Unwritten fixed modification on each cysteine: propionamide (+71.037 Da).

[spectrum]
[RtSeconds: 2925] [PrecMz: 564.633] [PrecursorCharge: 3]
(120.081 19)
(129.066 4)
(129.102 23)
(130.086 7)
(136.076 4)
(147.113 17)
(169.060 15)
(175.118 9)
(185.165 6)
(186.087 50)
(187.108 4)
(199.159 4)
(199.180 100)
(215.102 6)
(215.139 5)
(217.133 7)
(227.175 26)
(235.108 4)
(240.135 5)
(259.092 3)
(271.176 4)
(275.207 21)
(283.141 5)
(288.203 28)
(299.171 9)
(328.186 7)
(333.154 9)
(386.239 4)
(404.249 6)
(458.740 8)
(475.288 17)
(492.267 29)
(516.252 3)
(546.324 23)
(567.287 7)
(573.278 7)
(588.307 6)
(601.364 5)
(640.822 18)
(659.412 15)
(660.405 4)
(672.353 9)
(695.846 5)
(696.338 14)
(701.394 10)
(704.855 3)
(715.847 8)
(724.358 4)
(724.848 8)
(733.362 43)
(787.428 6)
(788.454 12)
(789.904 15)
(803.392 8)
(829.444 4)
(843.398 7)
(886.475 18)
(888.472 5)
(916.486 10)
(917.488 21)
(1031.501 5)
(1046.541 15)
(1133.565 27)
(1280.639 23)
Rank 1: LLGQFSEEELAAEKK
Confidence: very high
Mods: none
Formula: C75H122N18O26
Share of listed intensity explained: 68%
Bonds covered: 14 of 14
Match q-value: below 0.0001
From protein: Biliverdin reductase A (BLVRA, A0AAA9T1Q1)
Location: 286-300
Organism: Bos taurus
Marked peaks: imm. F (120.081), y1-H2O (129.102), y1-NH3 (130.086), y1 (147.113), internal GQ (186.087), a2 (199.180), b2 (227.175), internal FS (235.108), internal EE (259.092), y2 (275.207), internal LGQ (299.171), internal GQF (333.154), y3-H2O (386.239), y3 (404.249), y4 (475.288), y5 (546.324), y10^2 (567.287), y11^2 (640.822), y6 (659.412), y12-H2O^2 (695.846), y12-NH3^2 (696.338), y12^2 (704.855), y13-H2O^2 (724.358), y13-NH3^2 (724.848), y13^2 (733.362), y7 (788.454), y14^2 (789.904), y8 (917.488), y9 (1046.541), y10 (1133.565), y11 (1280.639)

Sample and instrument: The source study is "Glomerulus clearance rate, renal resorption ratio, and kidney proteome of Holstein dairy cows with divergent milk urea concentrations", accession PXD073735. Organism(s): Bos taurus. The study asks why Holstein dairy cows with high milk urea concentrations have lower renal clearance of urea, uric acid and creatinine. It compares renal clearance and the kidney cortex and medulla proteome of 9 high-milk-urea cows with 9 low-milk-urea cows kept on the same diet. The protease used was trypsin. Instrument | Q Exactive HF.